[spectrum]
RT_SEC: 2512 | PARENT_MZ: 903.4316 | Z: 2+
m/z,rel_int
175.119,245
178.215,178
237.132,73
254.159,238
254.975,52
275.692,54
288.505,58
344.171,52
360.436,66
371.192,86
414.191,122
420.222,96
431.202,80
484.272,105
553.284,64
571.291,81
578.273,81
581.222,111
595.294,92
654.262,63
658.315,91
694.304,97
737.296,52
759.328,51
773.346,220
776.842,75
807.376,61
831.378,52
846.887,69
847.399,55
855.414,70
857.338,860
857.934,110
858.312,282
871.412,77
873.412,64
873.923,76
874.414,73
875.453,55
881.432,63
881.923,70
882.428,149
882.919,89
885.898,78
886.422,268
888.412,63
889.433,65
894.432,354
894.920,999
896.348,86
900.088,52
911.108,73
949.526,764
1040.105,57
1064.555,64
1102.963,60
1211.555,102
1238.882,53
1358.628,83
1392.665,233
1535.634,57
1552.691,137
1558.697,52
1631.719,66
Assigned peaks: y1 +R (175.119); y4 +FSW (595.294); y7 +QLI (949.526); y8 +D (1064.555); y11 +PAC[+57.0215] (1392.665); y12 +C[+57.0215] (1552.691); y12++ (776.842); b2 +PR (254.159); b3 +C[+57.0215] (414.191); b7 (857.338); b10 +QLI (1211.555); b11 +F (1358.628); b13 +SW (1631.719); y2-NH3 (344.171); y3-NH3 (431.202); y4-NH3 (578.273); b2-NH3 (237.132); b13-H2O++ (807.376); parent-H2O++ (894.432); parent-NH3++ (894.920)
Possible sequences:
1. PRC[+57.0215]PAC[+57.0215]DQLIFSWR - 0.99
Formula: C79H120N24O21S2
Matched intensity: 55%
Backbone bonds with an ion: 7 of 13
Order not shown by the fragments: P1-R2, P4-C6, Q8-I10, S12-W13

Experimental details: Sample details: run type: standard. Fragmentation was carried out by HCD. No biological sample was used; the peptides were synthesised.